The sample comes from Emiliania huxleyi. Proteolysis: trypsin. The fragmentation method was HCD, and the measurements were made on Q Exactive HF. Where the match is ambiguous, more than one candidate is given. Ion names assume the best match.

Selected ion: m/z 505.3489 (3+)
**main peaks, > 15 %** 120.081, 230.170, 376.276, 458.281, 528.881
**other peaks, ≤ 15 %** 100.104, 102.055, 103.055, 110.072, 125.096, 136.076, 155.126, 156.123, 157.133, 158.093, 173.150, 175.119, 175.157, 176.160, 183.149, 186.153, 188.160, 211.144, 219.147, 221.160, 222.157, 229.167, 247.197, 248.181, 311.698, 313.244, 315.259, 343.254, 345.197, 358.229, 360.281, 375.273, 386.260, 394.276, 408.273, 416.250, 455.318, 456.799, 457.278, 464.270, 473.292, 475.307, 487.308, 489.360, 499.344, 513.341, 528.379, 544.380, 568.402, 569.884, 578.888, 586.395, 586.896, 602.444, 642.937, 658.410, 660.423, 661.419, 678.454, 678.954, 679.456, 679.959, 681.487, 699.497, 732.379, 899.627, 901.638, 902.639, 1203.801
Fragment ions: 230.170 [intact tag], 376.276 [y1], 458.281 [b2], 528.881 [y5^2+], 699.497 [y4], 343.254 [b1], 489.360 [y2], 315.259 [a1], 408.273 [b3^2+], 513.341 [b5^2+], 499.344 [precursor-H2O^3+], 602.444 [y3], 681.487 [y4-H2O], 456.799 [b4^2+], 568.402 [internal K(tmt)PL], 586.896 [y6^2+ iso1], 586.395 [y6^2+], 569.884 [b6^2+]
Proposed peptides:
1) (tmt)-IDK(tmt)PLLK(tmt) | 99%
PTMs: a TMT 6/10/11-plex tag on the N-terminus, a TMT 6/10/11-plex tag on K3 and a TMT 6/10/11-plex tag on K7
Monoisotopic mass: 1513.0212 Da
Precursor error: +2.4 ppm